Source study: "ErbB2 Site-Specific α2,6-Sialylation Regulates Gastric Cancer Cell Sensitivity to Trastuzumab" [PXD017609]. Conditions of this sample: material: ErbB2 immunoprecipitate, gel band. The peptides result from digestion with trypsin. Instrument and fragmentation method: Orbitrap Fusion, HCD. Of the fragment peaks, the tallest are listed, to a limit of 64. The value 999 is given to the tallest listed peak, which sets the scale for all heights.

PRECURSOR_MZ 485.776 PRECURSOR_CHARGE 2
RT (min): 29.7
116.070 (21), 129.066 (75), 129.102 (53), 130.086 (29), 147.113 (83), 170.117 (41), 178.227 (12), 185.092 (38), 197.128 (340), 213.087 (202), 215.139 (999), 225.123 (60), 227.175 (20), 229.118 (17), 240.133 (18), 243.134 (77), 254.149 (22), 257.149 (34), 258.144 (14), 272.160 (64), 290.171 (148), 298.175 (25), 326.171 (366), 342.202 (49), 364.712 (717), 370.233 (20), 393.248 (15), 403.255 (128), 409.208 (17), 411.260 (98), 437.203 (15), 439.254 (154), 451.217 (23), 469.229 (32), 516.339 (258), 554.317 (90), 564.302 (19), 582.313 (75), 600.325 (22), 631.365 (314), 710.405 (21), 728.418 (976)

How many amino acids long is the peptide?
Residues: 8.

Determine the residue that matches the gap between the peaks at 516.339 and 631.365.
A residue mass of 115.027, that of aspartate (D), matches the observed gap of 115.026.

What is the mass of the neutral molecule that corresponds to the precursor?
The calculation (m/z − 1.00728) × 2 returns 969.537 Da.

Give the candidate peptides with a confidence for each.
EIPDLLE[Methyl]K (strong)

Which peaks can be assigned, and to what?
147.11 (y1), 290.17 (y2), 403.26 (y3), 516.34 (y4), 631.37 (y5), 728.42 (y6), 364.71 (y6(2+)), 243.13 (b2), 129.10 (y1-H2O), 130.09 (y1-NH3), 272.16 (y2-H2O), 710.41 (y6-H2O), 225.12 (b2-H2O), 437.20 (b4-H2O), 215.14 (a2), 185.09 (internal PD-CO), 213.09 (internal PD), 227.18 (internal LL), 229.12 (internal DL), 257.15 (internal LE[Methyl]), 326.17 (internal IPD), 342.20 (internal DLL), 370.23 (internal LLE[Methyl]), 439.25 (internal IPDL), 582.31 (internal PDLLE[Methyl])

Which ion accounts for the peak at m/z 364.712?
The signal at m/z 364.712 corresponds to y6(2+), namely the last 6 residues (PDLLEK), charge 2+.

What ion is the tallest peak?
The peak at m/z 215.139 comes from a2, that is, the first 2 residues (EI), charge 1+, minus CO.